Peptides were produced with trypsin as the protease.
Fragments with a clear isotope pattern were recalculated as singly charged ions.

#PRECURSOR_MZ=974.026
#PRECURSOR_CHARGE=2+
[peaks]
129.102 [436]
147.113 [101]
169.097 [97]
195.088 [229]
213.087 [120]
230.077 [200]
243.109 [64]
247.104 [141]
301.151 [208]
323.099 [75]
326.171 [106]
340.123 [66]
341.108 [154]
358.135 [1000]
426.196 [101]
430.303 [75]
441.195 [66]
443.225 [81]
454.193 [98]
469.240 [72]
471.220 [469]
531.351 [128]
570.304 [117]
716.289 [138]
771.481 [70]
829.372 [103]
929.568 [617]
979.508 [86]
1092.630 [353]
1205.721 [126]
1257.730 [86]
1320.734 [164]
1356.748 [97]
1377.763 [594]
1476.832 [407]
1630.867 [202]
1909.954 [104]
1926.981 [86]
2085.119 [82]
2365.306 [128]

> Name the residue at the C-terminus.
The residue is lysine (K).

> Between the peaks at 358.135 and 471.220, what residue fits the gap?
Observed 113.085, residue mass 113.084, matched to leucine or isoleucine (L/I).

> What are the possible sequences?
DNQIVGDLYPTSITALVK (0.99)

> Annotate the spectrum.
  129.102 y1-H2O
  147.113 y1
  230.077 b2
  243.109 int. NQ
  340.123 b3-H2O
  341.108 b3-NH3
  358.135 b3
  430.303 y4
  443.225 a4
  454.193 b4-NH3
  471.220 b4
  531.351 y5
  929.568 y9
  1092.630 y10
  1205.721 y11
  1320.734 y12
  1377.763 y13
  1476.832 y14